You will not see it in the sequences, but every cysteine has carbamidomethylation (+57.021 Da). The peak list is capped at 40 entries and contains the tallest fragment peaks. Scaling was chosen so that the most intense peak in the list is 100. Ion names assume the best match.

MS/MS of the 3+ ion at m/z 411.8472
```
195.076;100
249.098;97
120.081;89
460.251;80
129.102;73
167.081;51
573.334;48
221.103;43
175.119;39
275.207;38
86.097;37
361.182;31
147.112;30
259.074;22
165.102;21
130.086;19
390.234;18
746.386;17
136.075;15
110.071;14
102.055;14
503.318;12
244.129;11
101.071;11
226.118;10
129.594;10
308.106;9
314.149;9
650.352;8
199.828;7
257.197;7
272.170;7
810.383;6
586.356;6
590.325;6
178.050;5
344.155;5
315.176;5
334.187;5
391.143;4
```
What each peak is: 120.081 -> Imm-F, 129.102 -> y1-H2O, 275.207 -> y2, 86.097 -> Imm-L/I, 147.112 -> y1, 259.074 -> b2-H2O, 130.086 -> y1-NH3, 390.234 -> y3, 746.386 -> y6-CH4SO, 102.055 -> a1, 503.318 -> y4, 129.594 -> y2-NH3^2+, 650.352 -> y5, 257.197 -> y2-H2O, 810.383 -> y6, 586.356 -> y5-CH4SO
Possible identities:
#1 EM[+15.9949]FCM[+15.9949]IDKK (prob. 99%)
PTMs: oxidation on M2 and oxidation on M5
Elemental formula: C51H84N12O17S3
Precursor mass error: -3.4 ppm
Explained intensity: 39%
Backbone bonds with an ion: 6 of 8
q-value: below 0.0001
From protein: Putative calmodulin-3 (CaM-3) (G4VR86)
Observed mass: 1232.520 Da

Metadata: This one is from Schistosoma mansoni. Sample details: material: esophageal fragment of adult worm; time: adult, 45 days after mouse infection. Digestion protease: trypsin. Which instrument? Q Exactive HF.